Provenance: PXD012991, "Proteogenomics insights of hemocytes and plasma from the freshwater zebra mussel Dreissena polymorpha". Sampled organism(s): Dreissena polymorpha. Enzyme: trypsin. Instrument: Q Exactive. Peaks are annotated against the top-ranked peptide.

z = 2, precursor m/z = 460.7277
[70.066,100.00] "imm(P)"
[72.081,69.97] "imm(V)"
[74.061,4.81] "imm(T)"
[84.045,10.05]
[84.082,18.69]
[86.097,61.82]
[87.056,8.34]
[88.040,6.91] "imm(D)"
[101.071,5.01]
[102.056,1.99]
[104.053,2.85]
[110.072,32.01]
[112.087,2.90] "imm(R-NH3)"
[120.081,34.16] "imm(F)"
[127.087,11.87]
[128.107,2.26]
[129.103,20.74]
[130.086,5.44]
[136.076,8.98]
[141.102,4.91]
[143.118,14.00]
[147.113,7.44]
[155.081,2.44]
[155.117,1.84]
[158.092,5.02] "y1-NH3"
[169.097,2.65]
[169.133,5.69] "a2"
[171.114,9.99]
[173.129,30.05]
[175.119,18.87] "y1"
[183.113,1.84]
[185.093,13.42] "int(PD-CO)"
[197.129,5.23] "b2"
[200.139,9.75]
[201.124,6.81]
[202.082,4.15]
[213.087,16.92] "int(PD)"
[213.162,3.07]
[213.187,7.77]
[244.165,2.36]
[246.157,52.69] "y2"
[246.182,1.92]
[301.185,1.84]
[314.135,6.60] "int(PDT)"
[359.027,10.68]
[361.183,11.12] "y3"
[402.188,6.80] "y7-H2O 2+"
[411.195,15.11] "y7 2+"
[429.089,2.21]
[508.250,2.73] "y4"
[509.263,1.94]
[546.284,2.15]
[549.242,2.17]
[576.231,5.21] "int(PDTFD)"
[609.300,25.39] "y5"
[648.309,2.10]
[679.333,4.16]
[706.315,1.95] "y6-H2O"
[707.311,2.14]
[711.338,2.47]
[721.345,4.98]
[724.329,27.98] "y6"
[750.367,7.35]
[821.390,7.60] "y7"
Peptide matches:
1. VPDTFDAR (secure)
Modifications: none
Formula: C40H61N11O14
Theoretical neutral mass: 919.4399 Da
Precursor error: +1.0 ppm
Bonds covered: 7 of 7
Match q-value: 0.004
From protein: Cathepsin B-like cysteine proteinase (DPMN_021154, A0A9D4SAV5)
Location: 85-92
Taxon: Dreissena polymorpha
Observed mass: 919.441 Da
Termini: one end was not made by the enzyme